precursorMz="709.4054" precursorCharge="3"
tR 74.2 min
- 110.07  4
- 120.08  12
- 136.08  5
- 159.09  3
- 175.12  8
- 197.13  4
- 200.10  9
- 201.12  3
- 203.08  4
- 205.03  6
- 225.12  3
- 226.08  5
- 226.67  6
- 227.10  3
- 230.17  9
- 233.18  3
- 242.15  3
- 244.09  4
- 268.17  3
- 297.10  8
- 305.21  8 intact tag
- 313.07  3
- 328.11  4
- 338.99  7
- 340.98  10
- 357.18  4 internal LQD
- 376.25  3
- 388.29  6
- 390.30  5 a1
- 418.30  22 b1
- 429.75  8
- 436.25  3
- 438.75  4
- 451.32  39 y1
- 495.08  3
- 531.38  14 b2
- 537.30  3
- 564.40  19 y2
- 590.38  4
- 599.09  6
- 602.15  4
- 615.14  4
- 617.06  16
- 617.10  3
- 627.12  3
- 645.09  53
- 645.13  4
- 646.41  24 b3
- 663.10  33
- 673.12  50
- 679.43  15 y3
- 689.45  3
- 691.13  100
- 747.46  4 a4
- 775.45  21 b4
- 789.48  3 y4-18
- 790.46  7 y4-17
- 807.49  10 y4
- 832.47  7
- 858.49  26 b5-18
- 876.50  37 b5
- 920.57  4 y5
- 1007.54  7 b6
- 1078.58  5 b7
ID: (tmtpro)-IIDETMAQLQDLK(tmtpro) (very high)
Modified residues: a TMTpro tag on the N-terminus and a TMTpro tag on K13
Chemical formula: C81[13C]14H162N18[15N]4O29S
Monoisotopic mass: 2125.1950 Da
Precursor error: -0.3 ppm
Share of listed intensity explained: 38%
Backbone bonds with an ion: 12 of 12
Protein match: Structural maintenance of chromosomes protein 1A (SMC1A, Q14683)
Protein positions: 862-874
Organism: Homo sapiens

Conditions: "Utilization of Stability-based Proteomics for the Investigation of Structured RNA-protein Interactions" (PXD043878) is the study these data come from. The sample was taken from Homo sapiens. The sample: strain: LNCaP; material: nuclear lysate. Proteins were digested with trypsin. Mass spectrometer Orbitrap Exploris 480, fragmentation HCD.